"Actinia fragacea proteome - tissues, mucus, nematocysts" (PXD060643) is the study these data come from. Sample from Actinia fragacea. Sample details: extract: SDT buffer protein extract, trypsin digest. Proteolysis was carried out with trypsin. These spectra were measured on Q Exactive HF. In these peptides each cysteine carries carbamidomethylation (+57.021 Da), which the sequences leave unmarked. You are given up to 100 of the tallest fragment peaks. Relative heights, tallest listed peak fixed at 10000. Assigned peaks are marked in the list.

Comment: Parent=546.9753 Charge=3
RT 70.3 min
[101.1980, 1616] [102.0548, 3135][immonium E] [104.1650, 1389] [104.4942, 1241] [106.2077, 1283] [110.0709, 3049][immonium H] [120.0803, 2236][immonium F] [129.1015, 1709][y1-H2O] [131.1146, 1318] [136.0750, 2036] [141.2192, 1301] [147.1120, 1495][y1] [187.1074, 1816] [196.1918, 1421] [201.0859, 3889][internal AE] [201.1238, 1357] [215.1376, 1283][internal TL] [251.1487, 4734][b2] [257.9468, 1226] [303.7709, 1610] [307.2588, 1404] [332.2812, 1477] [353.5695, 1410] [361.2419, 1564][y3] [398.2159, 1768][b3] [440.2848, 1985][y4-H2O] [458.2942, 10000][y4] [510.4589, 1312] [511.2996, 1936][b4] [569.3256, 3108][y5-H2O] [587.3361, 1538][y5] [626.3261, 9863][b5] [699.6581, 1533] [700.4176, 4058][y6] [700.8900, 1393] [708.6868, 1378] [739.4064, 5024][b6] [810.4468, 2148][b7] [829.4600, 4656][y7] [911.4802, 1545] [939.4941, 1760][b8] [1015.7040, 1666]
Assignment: HLFLDLAELEPTLK (99%)
Precursor error: +0.7 ppm
Intensity explained: 70%
Bond coverage: 11 of 13
From protein: Methionine--tRNA ligase, cytoplasmic (LOC116307821, A0A6P8J327)
Position in protein: 496-509
Precursor neutral mass: 1637.904 Da
Residues the ladder does not order: H1-L2, T12-L13